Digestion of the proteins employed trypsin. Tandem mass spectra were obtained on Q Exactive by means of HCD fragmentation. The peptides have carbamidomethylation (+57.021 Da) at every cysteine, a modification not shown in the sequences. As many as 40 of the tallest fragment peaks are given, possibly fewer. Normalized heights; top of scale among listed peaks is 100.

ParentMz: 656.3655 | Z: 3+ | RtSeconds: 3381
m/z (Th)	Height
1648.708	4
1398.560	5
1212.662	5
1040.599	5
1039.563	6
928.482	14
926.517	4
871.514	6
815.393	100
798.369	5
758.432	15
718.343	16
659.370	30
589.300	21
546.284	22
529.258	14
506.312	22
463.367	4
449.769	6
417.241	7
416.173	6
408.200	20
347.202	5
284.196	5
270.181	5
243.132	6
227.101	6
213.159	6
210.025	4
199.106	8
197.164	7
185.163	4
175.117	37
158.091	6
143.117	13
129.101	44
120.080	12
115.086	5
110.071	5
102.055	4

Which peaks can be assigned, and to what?
* 102.055 = E immonium
* 158.091 = y1-NH3
* 175.117 = y1
* 199.106 = int PE-CO
* 227.101 = int PE
* 270.181 = int VGL
* 284.196 = int GLL
* 347.202 = y3
* 408.200 = y7²⁺
* 416.173 = b4
* 529.258 = b5
* 589.300 = y5
* 718.343 = y6
* 798.369 = y7-NH3
* 815.393 = y7
* 926.517 = b9
* 928.482 = y8

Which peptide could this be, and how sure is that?
#1 KGDDIKVGLLLPENQTAR: almost certain, 99%

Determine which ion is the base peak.
m/z 815.393 corresponds to y7, i.e. the last 7 residues (PENQTAR), charge 1+.